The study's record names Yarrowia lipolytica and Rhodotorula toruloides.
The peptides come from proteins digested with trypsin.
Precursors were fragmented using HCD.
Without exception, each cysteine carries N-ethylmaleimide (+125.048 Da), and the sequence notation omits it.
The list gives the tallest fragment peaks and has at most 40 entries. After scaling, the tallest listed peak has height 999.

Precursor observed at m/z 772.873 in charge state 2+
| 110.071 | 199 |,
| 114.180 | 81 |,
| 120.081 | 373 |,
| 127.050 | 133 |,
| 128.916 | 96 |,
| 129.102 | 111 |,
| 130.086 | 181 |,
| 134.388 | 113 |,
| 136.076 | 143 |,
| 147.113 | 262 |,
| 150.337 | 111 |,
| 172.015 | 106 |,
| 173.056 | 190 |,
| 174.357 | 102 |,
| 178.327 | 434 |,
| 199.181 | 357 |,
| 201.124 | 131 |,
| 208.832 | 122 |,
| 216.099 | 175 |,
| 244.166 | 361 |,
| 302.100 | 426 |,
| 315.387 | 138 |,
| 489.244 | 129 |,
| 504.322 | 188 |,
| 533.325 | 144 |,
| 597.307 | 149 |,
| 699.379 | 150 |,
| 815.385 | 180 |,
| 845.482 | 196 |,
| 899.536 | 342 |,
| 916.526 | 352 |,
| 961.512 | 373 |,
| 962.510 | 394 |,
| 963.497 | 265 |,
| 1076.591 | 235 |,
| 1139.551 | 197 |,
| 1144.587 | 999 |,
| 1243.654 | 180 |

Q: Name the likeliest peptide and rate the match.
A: GDEVCANLNFLPK
Estimated confidence: firm, 99%
Alternative assignments: none

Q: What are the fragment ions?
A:
m/z 120.081: F immonium
m/z 129.102: y(1)-H2O
m/z 130.086: y(1)-NH3
m/z 147.113: y(1)
m/z 173.056: b(2)
m/z 244.166: y(2)
m/z 302.100: b(3)
m/z 489.244: int NLNF
m/z 504.322: y(4)
m/z 845.482: y(7)
m/z 916.526: y(8)
m/z 1144.587: y(9)
m/z 1243.654: y(10)